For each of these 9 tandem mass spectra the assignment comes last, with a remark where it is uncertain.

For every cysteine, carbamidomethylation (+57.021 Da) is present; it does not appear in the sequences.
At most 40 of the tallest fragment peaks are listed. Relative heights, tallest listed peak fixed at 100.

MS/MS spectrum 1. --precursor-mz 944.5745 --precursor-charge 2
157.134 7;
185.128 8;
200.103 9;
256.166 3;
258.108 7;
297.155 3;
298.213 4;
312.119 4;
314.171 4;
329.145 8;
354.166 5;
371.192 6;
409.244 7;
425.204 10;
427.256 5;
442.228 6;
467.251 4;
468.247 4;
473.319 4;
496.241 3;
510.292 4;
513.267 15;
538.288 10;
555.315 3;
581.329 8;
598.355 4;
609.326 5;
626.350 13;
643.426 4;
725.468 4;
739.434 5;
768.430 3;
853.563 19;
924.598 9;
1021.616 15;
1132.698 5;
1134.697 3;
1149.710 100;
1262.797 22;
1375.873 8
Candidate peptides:
1) ALAQEILPQAPIAVRLGK - 0.99
Peak assignments:
157.134 7 (a2);
185.128 8 (b2);
200.103 9 (internal AQ);
256.166 3 (b3);
258.108 7 (internal QE);
297.155 3 (internal PQA);
298.213 4 (unknown);
312.119 4 (unknown);
314.171 4 (unknown);
329.145 8 (internal AQE);
354.166 5 (unknown);
371.192 6 (internal QEI);
409.244 7 (unknown);
425.204 10 (unknown);
427.256 5 (unknown);
442.228 6 (internal LAQE);
467.251 4 (unknown);
468.247 4 (unknown);
473.319 4 (y4);
496.241 3 (b5-NH3);
510.292 4 (unknown);
513.267 15 (b5);
538.288 10 (unknown);
555.315 3 (unknown);
581.329 8 (unknown);
598.355 4 (a6);
609.326 5 (b6-NH3);
626.350 13 (b6);
643.426 4 (y6);
725.468 4 (unknown);
739.434 5 (b7);
768.430 3 (unknown);
853.563 19 (y8);
924.598 9 (y9);
1021.616 15 (unknown);
1132.698 5 (unknown);
1134.697 3 (unknown);
1149.710 100 (y11);
1262.797 22 (y12);
1375.873 8 (y13)

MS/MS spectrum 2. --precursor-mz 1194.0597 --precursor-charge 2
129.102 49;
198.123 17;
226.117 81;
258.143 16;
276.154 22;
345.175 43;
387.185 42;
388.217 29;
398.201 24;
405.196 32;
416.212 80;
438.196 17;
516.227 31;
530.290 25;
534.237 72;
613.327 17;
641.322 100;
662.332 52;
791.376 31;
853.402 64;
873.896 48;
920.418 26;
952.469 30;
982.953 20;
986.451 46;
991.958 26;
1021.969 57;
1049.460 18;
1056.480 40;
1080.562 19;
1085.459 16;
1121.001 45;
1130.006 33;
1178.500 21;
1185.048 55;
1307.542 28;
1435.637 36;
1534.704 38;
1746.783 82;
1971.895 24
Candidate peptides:
1) KTDAPQPDVKEEEEEKEEEK - 0.99
Peak assignments:
129.102 49 (y1-H2O);
198.123 17 (internal PQ-CO);
226.117 81 (internal PQ);
258.143 16 (y2-H2O);
276.154 22 (y2);
345.175 43 (b3);
387.185 42 (y3-H2O);
388.217 29 (a4);
398.201 24 (b4-H2O);
405.196 32 (y3);
416.212 80 (b4);
438.196 17 (internal PQPD);
516.227 31 (y4-H2O);
530.290 25 (unknown);
534.237 72 (y4);
613.327 17 (a6);
641.322 100 (b6);
662.332 52 (y5);
791.376 31 (y6);
853.402 64 (b8);
873.896 48 (y14(2+));
920.418 26 (y7);
952.469 30 (b9);
982.953 20 (b17-H2O(2+));
986.451 46 (y16(2+));
991.958 26 (b17(2+));
1021.969 57 (y17(2+));
1049.460 18 (y8);
1056.480 40 (b18(2+));
1080.562 19 (b10);
1085.459 16 (unknown);
1121.001 45 (b19(2+));
1130.006 33 (y19(2+));
1178.500 21 (y9);
1185.048 55 (parent-H2O(2+));
1307.542 28 (y10);
1435.637 36 (y11);
1534.704 38 (y12);
1746.783 82 (y14);
1971.895 24 (y16)

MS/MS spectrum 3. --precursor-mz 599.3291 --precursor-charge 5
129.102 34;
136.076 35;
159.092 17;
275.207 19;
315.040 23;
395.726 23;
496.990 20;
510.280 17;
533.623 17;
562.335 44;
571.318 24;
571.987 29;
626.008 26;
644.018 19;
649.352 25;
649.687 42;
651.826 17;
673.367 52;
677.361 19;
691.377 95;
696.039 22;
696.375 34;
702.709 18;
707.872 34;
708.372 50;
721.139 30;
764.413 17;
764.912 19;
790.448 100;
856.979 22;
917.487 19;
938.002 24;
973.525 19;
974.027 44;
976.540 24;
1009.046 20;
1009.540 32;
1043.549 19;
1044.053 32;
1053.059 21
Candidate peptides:
1) INQDHKHKYIHILAYAASVVETWKK - 0.90
Peak assignments:
129.102 34 (y1-H2O);
136.076 35 (Imm-Y);
159.092 17 (Imm-W);
275.207 19 (y2);
315.040 23 (unknown);
395.726 23 (y6(2+));
496.990 20 (unknown);
510.280 17 (unknown);
533.623 17 (unknown);
562.335 44 (y4);
571.318 24 (b14(3+));
571.987 29 (unknown);
626.008 26 (unknown);
644.018 19 (unknown);
649.352 25 (b16(3+));
649.687 42 (b16(3+) M+1);
651.826 17 (unknown);
673.367 52 (y5-H2O);
677.361 19 (unknown);
691.377 95 (y5);
696.039 22 (unknown);
696.375 34 (unknown);
702.709 18 (unknown);
707.872 34 (b11(2+));
708.372 50 (b11(2+) M+1);
721.139 30 (unknown);
764.413 17 (b12(2+));
764.912 19 (b12(2+) M+1);
790.448 100 (y6);
856.979 22 (unknown);
917.487 19 (unknown);
938.002 24 (b15(2+));
973.525 19 (b16(2+));
974.027 44 (b16(2+) M+1);
976.540 24 (y8);
1009.046 20 (b17(2+));
1009.540 32 (b17(2+) M+1);
1043.549 19 (b18-H2O(2+));
1044.053 32 (b18-NH3(2+));
1053.059 21 (unknown)

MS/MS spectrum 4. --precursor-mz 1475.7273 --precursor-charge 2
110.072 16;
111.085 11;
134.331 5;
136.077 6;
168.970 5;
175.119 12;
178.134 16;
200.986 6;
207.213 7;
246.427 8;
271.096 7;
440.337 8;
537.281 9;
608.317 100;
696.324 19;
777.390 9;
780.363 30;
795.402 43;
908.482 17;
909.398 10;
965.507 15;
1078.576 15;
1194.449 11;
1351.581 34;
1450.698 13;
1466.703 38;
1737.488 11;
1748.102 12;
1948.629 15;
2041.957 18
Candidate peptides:
1) LSGTEAHVLGLVNHAVAQNEEGDAAYQR isolated at M+1 - 0.90
Peak assignments:
110.072 16 (Imm-H);
111.085 11 (unknown);
134.331 5 (unknown);
136.077 6 (Imm-Y);
168.970 5 (unknown);
175.119 12 (y1);
178.134 16 (unknown);
200.986 6 (unknown);
207.213 7 (unknown);
246.427 8 (unknown);
271.096 7 (unknown);
440.337 8 (unknown);
537.281 9 (y4);
608.317 100 (y5);
696.324 19 (b7);
777.390 9 (b8-H2O);
780.363 30 (y7);
795.402 43 (b8);
908.482 17 (b9);
909.398 10 (y8);
965.507 15 (b10);
1078.576 15 (b11);
1194.449 11 (unknown);
1351.581 34 (y12);
1450.698 13 (unknown);
1466.703 38 (parent-NH3(2+));
1737.488 11 (unknown);
1748.102 12 (unknown);
1948.629 15 (unknown);
2041.957 18 (y19)

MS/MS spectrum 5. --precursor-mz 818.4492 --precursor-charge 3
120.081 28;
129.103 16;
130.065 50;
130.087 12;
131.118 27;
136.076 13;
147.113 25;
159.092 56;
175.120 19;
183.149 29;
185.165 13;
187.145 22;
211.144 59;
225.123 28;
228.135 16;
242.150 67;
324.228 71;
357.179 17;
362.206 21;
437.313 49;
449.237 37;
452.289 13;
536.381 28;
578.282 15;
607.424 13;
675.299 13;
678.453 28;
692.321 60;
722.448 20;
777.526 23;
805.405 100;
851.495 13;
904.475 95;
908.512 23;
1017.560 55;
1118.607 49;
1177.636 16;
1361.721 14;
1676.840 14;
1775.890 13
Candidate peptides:
1) IQPIILVADEGWTIVLNESSQK - 0.99
Peak assignments:
120.081 28 (unknown);
129.103 16 (y1-H2O);
130.065 50 (unknown);
130.087 12 (y1-NH3);
131.118 27 (unknown);
136.076 13 (unknown);
147.113 25 (y1);
159.092 56 (Imm-W);
175.120 19 (unknown);
183.149 29 (internal PI-CO);
185.165 13 (unknown);
187.145 22 (unknown);
211.144 59 (internal PI);
225.123 28 (y4(2+));
228.135 16 (internal LN);
242.150 67 (b2);
324.228 71 (internal PII);
357.179 17 (internal LNE);
362.206 21 (y3);
437.313 49 (internal PIIL);
449.237 37 (y4);
452.289 13 (b4);
536.381 28 (internal PIILV);
578.282 15 (y5);
607.424 13 (internal PIILVA);
675.299 13 (y6-NH3);
678.453 28 (b6);
692.321 60 (y6);
722.448 20 (unknown);
777.526 23 (b7);
805.405 100 (y7);
851.495 13 (unknown);
904.475 95 (y8);
908.512 23 (unknown);
1017.560 55 (y9);
1118.607 49 (y10);
1177.636 16 (unknown);
1361.721 14 (y12);
1676.840 14 (y15);
1775.890 13 (y16)

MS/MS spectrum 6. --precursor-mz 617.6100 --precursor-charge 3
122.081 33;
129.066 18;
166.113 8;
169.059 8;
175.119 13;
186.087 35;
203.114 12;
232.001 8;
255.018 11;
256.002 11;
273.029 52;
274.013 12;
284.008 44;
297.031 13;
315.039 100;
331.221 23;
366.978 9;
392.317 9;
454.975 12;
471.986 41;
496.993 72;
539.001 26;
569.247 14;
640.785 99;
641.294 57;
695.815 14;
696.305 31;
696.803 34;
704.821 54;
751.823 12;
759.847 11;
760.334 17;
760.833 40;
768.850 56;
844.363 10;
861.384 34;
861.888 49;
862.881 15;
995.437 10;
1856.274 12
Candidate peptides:
1) GAGQ(deam)QQSQEMMEVDRR - 0.65
2) GAGQQQSQEMMEVDRR isolated at M+1 - 0.25
The extra dalton could be deamidation or an isotope peak.
Peak assignments (top candidate):
122.081 33 (unknown);
129.066 18 (b2);
166.113 8 (y2(2+));
169.059 8 (unknown);
175.119 13 (y1);
186.087 35 (b3);
203.114 12 (unknown);
232.001 8 (unknown);
255.018 11 (unknown);
256.002 11 (unknown);
273.029 52 (unknown);
274.013 12 (unknown);
284.008 44 (unknown);
297.031 13 (unknown);
315.039 100 (unknown);
331.221 23 (y2);
366.978 9 (unknown);
392.317 9 (unknown);
454.975 12 (unknown);
471.986 41 (unknown);
496.993 72 (unknown);
539.001 26 (unknown);
569.247 14 (unknown);
640.785 99 (y10(2+));
641.294 57 (unknown);
695.815 14 (y11-H2O(2+));
696.305 31 (y11-NH3(2+));
696.803 34 (y11-NH3(2+) M+1);
704.821 54 (y11(2+));
751.823 12 (unknown);
759.847 11 (y12-H2O(2+));
760.334 17 (y12-NH3(2+));
760.833 40 (unknown);
768.850 56 (y12(2+));
844.363 10 (unknown);
861.384 34 (unknown);
861.888 49 (y14(2+));
862.881 15 (unknown);
995.437 10 (unknown);
1856.274 12 (unknown)

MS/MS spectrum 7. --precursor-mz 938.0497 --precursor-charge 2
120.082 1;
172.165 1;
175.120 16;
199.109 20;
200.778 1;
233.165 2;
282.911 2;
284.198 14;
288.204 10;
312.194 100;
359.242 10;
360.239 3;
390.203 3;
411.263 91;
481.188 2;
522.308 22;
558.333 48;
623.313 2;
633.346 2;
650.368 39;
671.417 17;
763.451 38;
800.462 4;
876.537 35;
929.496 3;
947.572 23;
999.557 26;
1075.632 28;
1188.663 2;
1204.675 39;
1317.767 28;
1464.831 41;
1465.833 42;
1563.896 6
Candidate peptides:
1) (ac)-GVLVFLEQALIQYALR - 0.99
Peak assignments:
120.082 1 (Imm-F);
172.165 1 (unknown);
175.120 16 (y1);
199.109 20 (b2);
200.778 1 (unknown);
233.165 2 (unknown);
282.911 2 (unknown);
284.198 14 (a3);
288.204 10 (y2);
312.194 100 (b3);
359.242 10 (y3);
360.239 3 (unknown);
390.203 3 (internal FLE);
411.263 91 (b4);
481.188 2 (unknown);
522.308 22 (y4);
558.333 48 (b5);
623.313 2 (unknown);
633.346 2 (y5-NH3);
650.368 39 (y5);
671.417 17 (b6);
763.451 38 (y6);
800.462 4 (b7);
876.537 35 (y7);
929.496 3 (unknown);
947.572 23 (y8);
999.557 26 (b9);
1075.632 28 (y9);
1188.663 2 (unknown);
1204.675 39 (y10);
1317.767 28 (y11);
1464.831 41 (y12);
1465.833 42 (y12 M+1);
1563.896 6 (y13)

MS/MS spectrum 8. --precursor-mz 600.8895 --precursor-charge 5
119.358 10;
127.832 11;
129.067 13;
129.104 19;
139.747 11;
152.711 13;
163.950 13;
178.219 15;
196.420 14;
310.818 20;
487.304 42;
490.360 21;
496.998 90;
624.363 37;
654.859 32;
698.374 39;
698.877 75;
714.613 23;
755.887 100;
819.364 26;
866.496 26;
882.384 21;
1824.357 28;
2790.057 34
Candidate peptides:
1) SKESGENSEQANTQDSGGSQLLEHPSRK - 0.90
Peak assignments:
119.358 10 (unknown);
127.832 11 (unknown);
129.067 13 (unknown);
129.104 19 (y1-H2O);
139.747 11 (unknown);
152.711 13 (unknown);
163.950 13 (unknown);
178.219 15 (unknown);
196.420 14 (unknown);
310.818 20 (unknown);
487.304 42 (y4);
490.360 21 (unknown);
496.998 90 (unknown);
624.363 37 (y5);
654.859 32 (y12(2+));
698.374 39 (y13(2+));
698.877 75 (unknown);
714.613 23 (unknown);
755.887 100 (y14(2+));
819.364 26 (b8);
866.496 26 (y7);
882.384 21 (unknown);
1824.357 28 (unknown);
2790.057 34 (unknown)

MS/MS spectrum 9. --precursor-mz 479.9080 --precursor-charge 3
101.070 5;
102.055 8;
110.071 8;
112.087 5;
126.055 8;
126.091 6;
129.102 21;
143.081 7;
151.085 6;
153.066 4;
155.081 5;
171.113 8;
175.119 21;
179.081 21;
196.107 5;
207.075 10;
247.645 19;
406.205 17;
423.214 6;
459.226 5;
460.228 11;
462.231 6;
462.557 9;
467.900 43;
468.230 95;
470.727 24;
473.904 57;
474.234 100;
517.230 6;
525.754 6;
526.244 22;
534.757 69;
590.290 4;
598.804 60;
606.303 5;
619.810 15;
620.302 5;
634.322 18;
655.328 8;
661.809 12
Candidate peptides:
1) (ac)-QAKQESTEYRR - 0.99
Peak assignments:
101.070 5 (Imm-Q);
102.055 8 (Imm-E);
110.071 8 (unknown);
112.087 5 (Imm-R-NH3);
126.055 8 (unknown);
126.091 6 (unknown);
129.102 21 (unknown);
143.081 7 (a1);
151.085 6 (unknown);
153.066 4 (unknown);
155.081 5 (unknown);
171.113 8 (unknown);
175.119 21 (y1);
179.081 21 (unknown);
196.107 5 (unknown);
207.075 10 (unknown);
247.645 19 (y3(2+));
406.205 17 (y6(2+));
423.214 6 (y10(3+));
459.226 5 (unknown);
460.228 11 (unknown);
462.231 6 (unknown);
462.557 9 (unknown);
467.900 43 (unknown);
468.230 95 (unknown);
470.727 24 (y7(2+));
473.904 57 (parent-H2O(3+));
474.234 100 (parent-NH3(3+));
517.230 6 (unknown);
525.754 6 (y8-H2O(2+));
526.244 22 (y8-NH3(2+));
534.757 69 (y8(2+));
590.290 4 (y9-NH3(2+));
598.804 60 (y9(2+));
606.303 5 (y4-NH3);
619.810 15 (unknown);
620.302 5 (unknown);
634.322 18 (y10(2+));
655.328 8 (unknown);
661.809 12 (unknown)

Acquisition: Derived from Homo sapiens. Digestion enzyme: trypsin. Fragmentation was done with HCD.